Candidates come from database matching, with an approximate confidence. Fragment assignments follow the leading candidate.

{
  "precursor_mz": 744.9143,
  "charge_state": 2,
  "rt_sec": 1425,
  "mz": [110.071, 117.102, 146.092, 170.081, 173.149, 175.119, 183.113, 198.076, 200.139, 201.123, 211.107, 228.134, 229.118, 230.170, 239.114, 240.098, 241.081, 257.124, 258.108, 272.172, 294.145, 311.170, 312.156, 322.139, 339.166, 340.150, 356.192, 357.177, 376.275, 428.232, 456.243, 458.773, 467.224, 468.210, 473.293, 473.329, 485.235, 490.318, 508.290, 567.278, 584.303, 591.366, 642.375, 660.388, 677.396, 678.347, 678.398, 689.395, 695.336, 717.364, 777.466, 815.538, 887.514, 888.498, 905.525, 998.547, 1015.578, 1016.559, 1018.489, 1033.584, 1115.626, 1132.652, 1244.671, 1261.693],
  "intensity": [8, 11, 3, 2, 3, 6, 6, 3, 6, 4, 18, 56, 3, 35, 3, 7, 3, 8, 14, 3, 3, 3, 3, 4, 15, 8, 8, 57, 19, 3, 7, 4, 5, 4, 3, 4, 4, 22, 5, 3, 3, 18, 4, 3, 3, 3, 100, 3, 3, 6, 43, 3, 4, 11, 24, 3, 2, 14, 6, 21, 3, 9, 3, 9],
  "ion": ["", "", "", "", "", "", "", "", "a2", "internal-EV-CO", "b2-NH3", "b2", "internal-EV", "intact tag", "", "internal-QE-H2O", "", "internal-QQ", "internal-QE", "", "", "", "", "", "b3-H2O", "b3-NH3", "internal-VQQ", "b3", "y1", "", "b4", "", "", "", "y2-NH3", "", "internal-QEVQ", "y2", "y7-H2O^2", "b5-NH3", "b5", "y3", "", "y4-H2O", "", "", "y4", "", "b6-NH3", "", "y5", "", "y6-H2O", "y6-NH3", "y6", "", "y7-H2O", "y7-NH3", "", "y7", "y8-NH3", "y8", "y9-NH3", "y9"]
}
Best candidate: VQEVQQVSTNK(tmt), probability 99%
Mods: a TMT 6/10/11-plex tag on K11 | Molecular formula: C60[13C]4H110N17[15N]O22 | Intensity explained: 83% | Backbone bonds with an ion: 9 of 10 | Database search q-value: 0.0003 | Source protein: Fatty acid synthase (Fasn, P19096) | Residues the ladder does not order: V1-Q2

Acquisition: Sample: Mus musculus. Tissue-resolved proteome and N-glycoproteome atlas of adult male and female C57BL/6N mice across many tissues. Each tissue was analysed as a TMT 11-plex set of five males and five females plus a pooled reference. The protease used was trypsin. Instrument: Orbitrap Exploris 240; fragmentation: HCD.